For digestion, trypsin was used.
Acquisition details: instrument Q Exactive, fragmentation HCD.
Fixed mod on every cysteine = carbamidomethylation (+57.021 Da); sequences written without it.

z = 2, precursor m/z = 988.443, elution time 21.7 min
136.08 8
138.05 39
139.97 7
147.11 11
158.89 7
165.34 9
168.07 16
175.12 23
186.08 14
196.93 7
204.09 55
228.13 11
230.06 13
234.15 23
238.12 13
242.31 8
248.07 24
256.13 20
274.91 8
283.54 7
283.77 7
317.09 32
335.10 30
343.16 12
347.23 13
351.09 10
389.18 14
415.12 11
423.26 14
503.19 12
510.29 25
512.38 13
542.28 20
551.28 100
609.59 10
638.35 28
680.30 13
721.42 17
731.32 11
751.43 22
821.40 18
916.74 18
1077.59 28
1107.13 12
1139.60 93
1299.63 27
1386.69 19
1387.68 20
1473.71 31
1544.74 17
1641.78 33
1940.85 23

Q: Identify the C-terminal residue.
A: K, that is, lysine.

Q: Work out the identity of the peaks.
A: 147.11 (y(1) +K), 234.15 (y(2) +S), 347.23 (y(3) +L), 510.29 (y(4) +Y), 638.35 (y(5) +Q), 751.43 (y(6) +I), 1139.60 (y(9) +PYQ), 1299.63 (y(10) +C), 1386.69 (y(11) +S), 1473.71 (y(12) +S), 1544.74 (y(13) +A), 1641.78 (y(14) +P), 821.40 (y(14)(2+)), 248.07 (b(2) +CS), 335.10 (b(3) +S), 503.19 (b(5) +PA), 230.06 (b(2)-H2O), 317.09 (b(3)-H2O), 238.12 (internal-SPA-H2O), 256.13 (internal-SPA), 343.16 (internal-SSPA), 389.18 (internal-PYQ), 136.08 (imm. Y), 1387.68 (y(11) isotope)

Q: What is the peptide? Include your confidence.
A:
#1 CSSPASSCPYQIQYLSK - 0.90

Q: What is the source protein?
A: Eukaryotic aspartyl protease family protein (At3g51330, Q84WU7, Arabidopsis thaliana), residues 178 to 194; it is shared, with other genes numbering 2.

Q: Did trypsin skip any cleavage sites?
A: Missed sites: 0.

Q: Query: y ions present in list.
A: y1, y2, y3, y4, y5, y6, y9, y10, y11, y12, y13 and y14.

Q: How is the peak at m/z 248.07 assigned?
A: Assignment for m/z 248.07: b(2), i.e. the first 2 residues (CS), charge 1+.